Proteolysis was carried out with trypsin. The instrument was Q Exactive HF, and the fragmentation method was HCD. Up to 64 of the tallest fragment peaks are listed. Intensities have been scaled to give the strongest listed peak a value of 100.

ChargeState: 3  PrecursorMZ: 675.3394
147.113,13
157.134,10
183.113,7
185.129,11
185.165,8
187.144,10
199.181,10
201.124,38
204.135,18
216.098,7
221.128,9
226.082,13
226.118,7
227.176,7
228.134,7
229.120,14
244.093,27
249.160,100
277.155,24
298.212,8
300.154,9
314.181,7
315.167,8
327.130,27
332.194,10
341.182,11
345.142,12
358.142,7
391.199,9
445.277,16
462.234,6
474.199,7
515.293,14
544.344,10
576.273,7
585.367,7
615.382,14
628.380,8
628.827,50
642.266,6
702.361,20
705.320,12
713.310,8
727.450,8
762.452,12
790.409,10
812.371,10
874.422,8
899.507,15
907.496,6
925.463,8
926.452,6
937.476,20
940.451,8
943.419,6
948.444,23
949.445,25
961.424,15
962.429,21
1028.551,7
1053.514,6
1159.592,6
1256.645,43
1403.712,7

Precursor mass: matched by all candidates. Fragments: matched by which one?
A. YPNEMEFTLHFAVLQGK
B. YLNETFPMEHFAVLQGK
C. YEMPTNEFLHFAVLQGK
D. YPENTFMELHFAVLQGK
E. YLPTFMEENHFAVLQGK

Choice B (YLNETFPMEHFAVLQGK). Match counts for b and y ions: 9 for A, 18 for B, 9 for C, 9 for D and 11 for E.

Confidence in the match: almost certain
Peak assignments:
y1 +K	147.113
y2 +G	204.135
y3 +Q	332.194
y4 +L	445.277
y5 +V	544.344
y6 +A	615.382
y7 +F	762.452
y8 +H	899.507
y9 +E	1028.551
y10 +M	1159.592
y11 +P	1256.645
y11²⁺	628.827
y12 +F	1403.712
y12²⁺	702.361
y15²⁺ +NET	874.422
b2 +YL	277.155
b3 +N	391.199
b11²⁺	705.320
y3-H2O	314.181
y3-NH3	315.167
a2	249.160
int(NE-CO)	216.098
int(NE-H2O)	226.082
int(LN)	228.134
int(NE)	244.093
int(NET-H2O)	327.130
int(NET)	345.142
int(PME)	358.142
int(PMEHF)	642.266
int(PMEHFA)	713.310